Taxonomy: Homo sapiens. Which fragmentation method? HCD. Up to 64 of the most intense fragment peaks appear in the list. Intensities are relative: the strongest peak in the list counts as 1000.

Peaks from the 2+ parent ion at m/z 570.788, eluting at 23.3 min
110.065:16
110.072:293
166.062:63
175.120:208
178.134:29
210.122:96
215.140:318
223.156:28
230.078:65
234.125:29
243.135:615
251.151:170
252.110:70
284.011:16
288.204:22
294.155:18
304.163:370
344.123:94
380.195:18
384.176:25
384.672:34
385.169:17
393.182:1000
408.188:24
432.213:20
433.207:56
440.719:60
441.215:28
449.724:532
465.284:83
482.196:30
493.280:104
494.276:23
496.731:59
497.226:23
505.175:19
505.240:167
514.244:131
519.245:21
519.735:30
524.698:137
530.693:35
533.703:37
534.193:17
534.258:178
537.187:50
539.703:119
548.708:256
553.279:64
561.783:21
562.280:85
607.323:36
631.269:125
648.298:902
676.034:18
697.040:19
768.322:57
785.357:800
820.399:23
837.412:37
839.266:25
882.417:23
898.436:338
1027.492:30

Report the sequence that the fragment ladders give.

The precursor, m/z 570.788 with charge state 2+, has neutral mass 1139.561 Da.

With water plus a proton (19.018) as the starting point, the y ladder from the C-terminus reads:
y1 175.120: +156.102 = R
y2 304.163: +129.043 = E
y3 433.207: +129.044 = E
y4 534.258: +101.051 = T
y5 648.298: +114.040 = N
y6 785.357: +137.059 = H
y7 898.436: +113.079 = L/I
y8 1027.492: +129.056 = E
Last y ion to MH+: 113.08 = L/I

b ladder, starting at 1.007 for a proton, read from the N-terminus:
b2 243.135: +242.128 = a gap, perhaps E + L/I, or K + N
b4 493.280: +250.145 = a gap, perhaps H + L/I
b5 607.323: +114.043 = N
b7 837.412: +230.089 = a gap, perhaps E + T, or M + V
What is left from the last b ion to MH+ less water: 285.15 = a gap, perhaps E + R, or V + W

The matching peptide is LEIHNTEER; 1139.557 Da is its calculated mass. The mass differences alone cannot distinguish L from I.

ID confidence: 99%
Marked peaks: 393.18 (y6++), 648.30 (y5), 785.36 (y6), 243.14 (b2), 449.72 (y7++), 304.16 (y2), 898.44 (y7), 215.14 (a2), 110.07 (immonium H), 175.12 (y1), 534.26 (y4), 251.15 (internal IH), 505.24 (y8-H2O++), 514.24 (y8++), 631.27 (y5-NH3), 493.28 (b4), 562.28 (parent-NH3++), 465.28 (a4), 252.11 (internal HN), 440.72 (y7-H2O++), 433.21 (y3), 837.41 (b7), 607.32 (b5), 384.67 (y6-NH3++), 1027.49 (y8), 441.22 (y7-NH3++), 223.16 (internal IH-CO), 384.18 (y6-H2O++), 561.78 (parent-H2O++), 380.20 (internal EIH)